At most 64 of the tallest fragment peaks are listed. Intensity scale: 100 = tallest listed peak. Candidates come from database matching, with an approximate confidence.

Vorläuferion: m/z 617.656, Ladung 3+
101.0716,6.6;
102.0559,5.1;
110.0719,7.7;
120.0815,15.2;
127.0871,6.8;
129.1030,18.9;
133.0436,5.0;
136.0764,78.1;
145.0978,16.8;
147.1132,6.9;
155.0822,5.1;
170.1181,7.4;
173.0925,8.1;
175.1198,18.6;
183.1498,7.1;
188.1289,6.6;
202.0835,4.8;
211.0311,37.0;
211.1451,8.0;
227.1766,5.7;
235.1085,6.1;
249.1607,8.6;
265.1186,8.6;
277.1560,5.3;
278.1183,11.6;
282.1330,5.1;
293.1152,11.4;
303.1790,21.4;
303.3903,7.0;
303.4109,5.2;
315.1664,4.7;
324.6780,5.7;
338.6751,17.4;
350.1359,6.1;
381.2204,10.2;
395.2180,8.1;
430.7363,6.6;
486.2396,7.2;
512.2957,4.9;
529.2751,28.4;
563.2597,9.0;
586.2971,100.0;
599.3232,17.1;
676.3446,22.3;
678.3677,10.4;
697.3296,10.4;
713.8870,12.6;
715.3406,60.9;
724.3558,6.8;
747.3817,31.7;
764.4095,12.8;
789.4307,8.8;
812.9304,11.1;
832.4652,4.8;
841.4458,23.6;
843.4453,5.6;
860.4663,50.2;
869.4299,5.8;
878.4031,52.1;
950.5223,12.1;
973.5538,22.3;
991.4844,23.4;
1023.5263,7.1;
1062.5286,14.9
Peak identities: 101.0716 [immonium Q] | 102.0559 [immonium E] | 110.0719 [immonium H] | 127.0871 [internal GP-CO] | 136.0764 [immonium Y] | 155.0822 [internal GP] | 175.1198 [y1] | 183.1498 [a2] | 211.1451 [b2] | 249.1607 [internal LY-CO] | 265.1186 [internal YE-CO] | 277.1560 [internal LY] | 293.1152 [internal YE] | 303.1790 [y2] | 338.6751 [b6^2+] | 350.1359 [internal YEG] | 395.2180 [b7^2+] | 430.7363 [b8^2+] | 529.2751 [y4] | 563.2597 [internal PVDHN] | 586.2971 [y5] | 676.3446 [b6] | 697.3296 [y6-H2O] | 715.3406 [y6] | 789.4307 [b7] | 843.4453 [b8-NH3] | 860.4663 [b8] | 869.4299 [y15^2+] | 878.4031 [y7] | 973.5538 [b9] | 991.4844 [y8] | 1062.5286 [y9]
Peptide: IPVDHNLALYEGPEQR
Posterior probability: 0.99
Alternative assignments: none in contention
Modified residues: none
Elemental formula: C82H127N23O26
Bonds covered: 11 of 15
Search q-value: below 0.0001
Source protein: Electron transfer flavoprotein-ubiquinone oxidoreductase (Etf-QO, Q7JWF1)
Species: Drosophila melanogaster
Measured neutral mass: 1849.946 Da
Residues whose order the peaks leave open: V3-N6, P13-E14

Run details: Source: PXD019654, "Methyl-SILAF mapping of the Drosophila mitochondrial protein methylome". The sample originates from Drosophila melanogaster. Proteins were proteolysed with trypsin. The method of fragmentation was HCD.